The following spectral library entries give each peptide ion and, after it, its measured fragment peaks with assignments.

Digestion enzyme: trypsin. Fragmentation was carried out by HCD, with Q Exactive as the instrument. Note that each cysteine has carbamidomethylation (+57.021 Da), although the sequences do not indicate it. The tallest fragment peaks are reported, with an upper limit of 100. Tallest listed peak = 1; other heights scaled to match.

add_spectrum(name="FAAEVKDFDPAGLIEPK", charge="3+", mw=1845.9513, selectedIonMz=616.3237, mz_array=[129.065,129.102,130.086,136.076,141.102,143.117,147.113,155.081,157.133,159.091,169.097,171.112,173.092,173.128,175.119,177.102,185.164,191.118,197.128,199.180,200.139,201.087,201.123,205.096,211.144,213.087,215.138,219.113,221.127,226.118,226.155,228.170,229.118,229.154,244.128,244.165,249.123,258.107,272.123,286.103,288.202,290.148,300.154,311.207,339.201,341.156,343.196,355.197,371.191,373.208,391.197,403.229,412.747,419.192,486.293,488.214,506.224,518.260,543.277,563.828,566.289,581.330,599.375,605.292,634.356,656.396,665.357,674.315,680.333,690.343,698.876,714.891,727.436,734.337,746.406,749.273,755.415,761.382,770.398,779.409,805.371,806.364,814.930,815.431,824.486,827.403,848.453,850.446,876.407,908.453,928.453,939.508,973.461,1005.460,1023.476,1028.503,1086.567,1201.606,1248.590,1329.698], intensity_array=[0.04,0.52,0.08,0.14,0.14,0.14,0.17,0.07,0.04,0.08,0.14,0.09,0.08,0.09,0.16,0.31,0.07,0.96,0.04,0.07,0.04,0.20,0.09,0.09,0.04,0.06,0.06,0.91,0.10,0.08,0.18,0.12,0.04,0.10,0.05,1.00,0.08,0.06,0.13,0.07,0.24,0.13,0.08,0.06,0.10,0.04,0.04,0.29,0.06,0.12,0.07,0.04,0.39,0.10,0.19,0.07,0.20,0.09,0.10,0.07,0.07,0.19,0.08,0.16,0.12,0.79,0.20,0.06,0.19,0.08,0.13,0.11,0.31,0.09,0.07,0.04,0.18,0.12,0.08,0.08,0.34,0.16,0.36,0.40,0.83,0.16,0.11,0.16,0.15,0.07,0.28,0.09,0.10,0.06,0.43,0.04,0.12,0.21,0.06,0.08], ann=["int. AG","y1-H2O","y1-NH3","","int. PA-CO","int. GL-CO","y1","","","","int. PA","int. GL","int. AE-CO","","","","","a2","","","","int. AE","int. EV-CO","","","int. DP","","b2","","int. PAG","y2-H2O","int. VK","int. EV","","int. KD","y2","","","int. AAE","","","b3","int. AEV","","int. PAGL","","int. VKD","y3-H2O","int. AAEV","y3","a4","","y8 2+","b4","y4","","int. KDFD","b5","","","","int. PAGLIE","y5","","","y6","y12 2+","","","","","y13 2+","y7","","","","","b7","y14-H2O 2+","y14 2+","","","y15 2+","y15 2+ isotope","y8","","","y16 2+","","b8","","y9","","b9-H2O","b9","","y10","y11","b12","y12"])
Match probability: 0.99

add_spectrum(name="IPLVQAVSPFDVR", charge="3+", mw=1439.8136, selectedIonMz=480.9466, mz_array=[101.071,102.055,104.053,110.072,115.087,120.081,129.102,136.076,141.066,143.081,143.118,147.112,157.097,157.133,158.092,159.076,159.092,166.086,169.097,171.112,173.128,175.119,177.102,183.113,183.149,185.092,185.165,187.071,187.107,187.144,197.128,199.180,200.102,201.123,211.144,213.159,215.138,217.133,228.134,235.107,244.093,254.149,258.109,263.102,263.139,274.187,288.202,299.171,306.159,310.214,313.187,315.131,317.171,323.175,348.208,360.154,360.688,363.138,368.158,369.178,386.162,389.216,401.285,419.243,438.271,451.266,457.201,464.185,472.245,472.746,485.236,490.281,500.759,502.337,509.309,528.277,536.282,551.359,556.270,576.291,585.275,598.323,602.302,614.354,615.418,616.416,619.324,622.391,633.334,641.347,645.344,669.355,676.344,684.346,701.372,711.349,720.367,721.361,775.411,888.498], intensity_array=[0.08,0.08,0.06,0.12,0.16,0.66,0.20,0.25,0.07,0.10,0.14,0.11,0.10,0.09,0.09,0.08,0.06,0.08,0.06,0.07,0.07,0.42,0.06,0.07,0.14,0.07,0.11,0.13,0.10,0.12,0.09,0.08,0.07,0.08,0.12,0.06,0.08,0.08,0.07,0.43,0.05,0.05,0.05,0.07,0.11,0.60,0.09,0.06,0.08,0.09,0.06,0.12,0.26,0.07,0.07,0.05,0.07,0.05,0.06,0.07,0.08,0.11,0.06,0.10,0.07,0.05,0.12,0.06,0.07,0.08,0.06,0.28,0.08,0.16,0.14,0.05,0.20,0.11,0.26,0.10,0.07,0.09,0.06,0.06,0.08,0.10,0.15,0.29,0.48,0.05,0.05,0.12,1.00,0.35,0.10,0.05,0.38,0.14,0.41,0.14], ann=["immonium Q","","","","","immonium F","","","","","","","","","y1-NH3","","","","","","","y1","","","a2","","","","","","","","","","b2","","","","","","","","","","","y2","","int. VQA","","int. PLV","","","y5 2+","","","int. PFD","y6 2+","","","","","y3","","","int. PLVQ","","","","","","","","y9-H2O 2+","","int. PLVQA","","y4","b5","","","","","","","","","","b6","y5","","","","","","","","y6","","",""])
Match probability: 0.99